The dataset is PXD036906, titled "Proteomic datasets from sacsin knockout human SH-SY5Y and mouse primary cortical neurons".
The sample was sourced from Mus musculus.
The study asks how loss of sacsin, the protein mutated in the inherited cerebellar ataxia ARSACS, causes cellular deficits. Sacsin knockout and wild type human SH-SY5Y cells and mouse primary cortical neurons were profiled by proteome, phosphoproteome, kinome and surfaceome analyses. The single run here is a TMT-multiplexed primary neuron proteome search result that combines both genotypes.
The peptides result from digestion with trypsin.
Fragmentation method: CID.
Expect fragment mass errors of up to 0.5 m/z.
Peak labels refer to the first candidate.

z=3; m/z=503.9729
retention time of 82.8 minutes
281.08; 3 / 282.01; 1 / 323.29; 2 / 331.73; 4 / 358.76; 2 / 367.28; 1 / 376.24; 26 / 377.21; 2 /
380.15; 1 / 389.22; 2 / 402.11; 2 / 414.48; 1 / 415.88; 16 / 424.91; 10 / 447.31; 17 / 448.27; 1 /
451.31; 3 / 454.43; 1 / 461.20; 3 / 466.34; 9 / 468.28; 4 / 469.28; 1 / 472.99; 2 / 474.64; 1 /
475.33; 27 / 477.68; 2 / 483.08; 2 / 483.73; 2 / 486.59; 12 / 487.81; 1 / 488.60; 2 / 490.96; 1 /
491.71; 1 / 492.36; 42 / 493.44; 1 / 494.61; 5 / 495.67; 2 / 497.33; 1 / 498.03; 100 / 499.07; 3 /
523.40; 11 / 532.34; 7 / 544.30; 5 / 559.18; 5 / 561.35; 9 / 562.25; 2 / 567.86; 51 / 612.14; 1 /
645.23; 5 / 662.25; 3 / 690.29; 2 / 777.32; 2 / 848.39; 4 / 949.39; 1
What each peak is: 281.08 y3^2; 331.73 y4^2; 376.24 y1; 389.22 b5^2; 415.88 b6-H2O^2; 424.91 b6^2; 447.31 y2; 466.34 b7-H2O^2; 475.33 b7^2; 498.03 precursor-H2O^3; 523.40 b8-H2O^2; 532.34 b8^2; 544.30 y3-NH3; 561.35 y3; 562.25 y3 isotope; 662.25 y4; 848.39 b6
Call: [TMT6plex]-FVTLSATNAK[TMT6plex] [firm]
Modifications: a TMT 6/10/11-plex tag on the N-terminus and a TMT 6/10/11-plex tag on K10; Formula: C63[13C]8H118N14[15N]2O19; Error: +0.0 ppm; Share of listed intensity explained: 60%; Protein: ATPase WRNIP1 (Wrnip1, Q91XU0); Location: 287-296; Taxon: Mus musculus; Order not fixed by the main ion series: F1-S5